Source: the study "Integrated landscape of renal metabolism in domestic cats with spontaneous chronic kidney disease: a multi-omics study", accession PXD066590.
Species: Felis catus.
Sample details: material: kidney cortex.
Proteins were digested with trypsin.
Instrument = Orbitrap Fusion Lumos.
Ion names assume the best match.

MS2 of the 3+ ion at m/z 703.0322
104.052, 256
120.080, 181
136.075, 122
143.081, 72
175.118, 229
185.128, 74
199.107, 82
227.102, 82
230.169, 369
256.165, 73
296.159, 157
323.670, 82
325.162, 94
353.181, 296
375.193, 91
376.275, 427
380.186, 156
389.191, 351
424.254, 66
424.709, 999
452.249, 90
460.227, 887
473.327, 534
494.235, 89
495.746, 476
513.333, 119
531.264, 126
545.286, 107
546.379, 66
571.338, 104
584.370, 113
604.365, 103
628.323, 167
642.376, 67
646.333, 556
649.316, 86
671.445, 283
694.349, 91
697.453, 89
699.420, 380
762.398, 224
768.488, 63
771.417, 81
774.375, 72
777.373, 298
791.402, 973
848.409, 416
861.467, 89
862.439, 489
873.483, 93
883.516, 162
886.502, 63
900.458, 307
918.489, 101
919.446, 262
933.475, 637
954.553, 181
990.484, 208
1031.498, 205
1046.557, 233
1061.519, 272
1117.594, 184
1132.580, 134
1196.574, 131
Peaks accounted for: {"791.402": "y7", "933.475": "y9", "646.333": "b4", "862.439": "y8", "848.409": "b6", "230.169": "whole tag", "777.373": "b5", "1061.519": "b9", "919.446": "b7", "104.052": "immonium M", "1046.557": "y10", "175.118": "y1", "990.484": "b8", "1117.594": "y11", "120.080": "immonium F", "628.323": "b4-H2O", "545.286": "b3", "694.349": "y6", "494.235": "y4", "256.165": "int. AAL", "774.375": "y7-NH3"}
Interpretation: (tmt)-NSNTMAAAALAAPSLGFDR
Conf.: secure
Other candidates: none
Elemental formula: C87[13C]4H148N25[15N]O29S
Calculated monoisotopic mass: 2106.0731 Da
Explained intensity: 42%
Cleavages seen: 13 of 18
Observed mass: 2106.075 Da